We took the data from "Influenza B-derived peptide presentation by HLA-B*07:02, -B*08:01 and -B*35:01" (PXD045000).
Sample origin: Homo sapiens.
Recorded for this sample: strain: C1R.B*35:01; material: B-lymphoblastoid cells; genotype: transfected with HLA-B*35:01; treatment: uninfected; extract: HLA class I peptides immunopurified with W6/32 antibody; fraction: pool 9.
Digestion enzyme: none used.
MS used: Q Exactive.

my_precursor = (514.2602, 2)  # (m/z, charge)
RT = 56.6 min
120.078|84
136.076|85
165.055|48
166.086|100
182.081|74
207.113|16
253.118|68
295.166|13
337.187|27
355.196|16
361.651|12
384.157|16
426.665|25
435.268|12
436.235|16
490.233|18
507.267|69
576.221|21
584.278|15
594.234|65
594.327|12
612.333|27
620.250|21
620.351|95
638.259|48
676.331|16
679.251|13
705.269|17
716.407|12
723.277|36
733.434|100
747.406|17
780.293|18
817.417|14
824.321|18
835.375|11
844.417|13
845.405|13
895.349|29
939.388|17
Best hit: VPASVTGYSF
Est. probability: 90%
Modified residues: none | Calculated monoisotopic mass: 1026.5022 Da | Share of listed intensity explained: 32% | Backbone bonds with an ion: 4 of 9 | Measured neutral mass: 1026.506 Da
Interpreted peaks: 166.086 [y1]; 253.118 [y2]; 355.196 [b4]; 612.333 [b7]; 337.187 [b4-H2O]; 594.327 [b7-H2O]; 844.417 [b9-H2O]; 120.078 [imm(F)]; 136.076 [imm(Y)]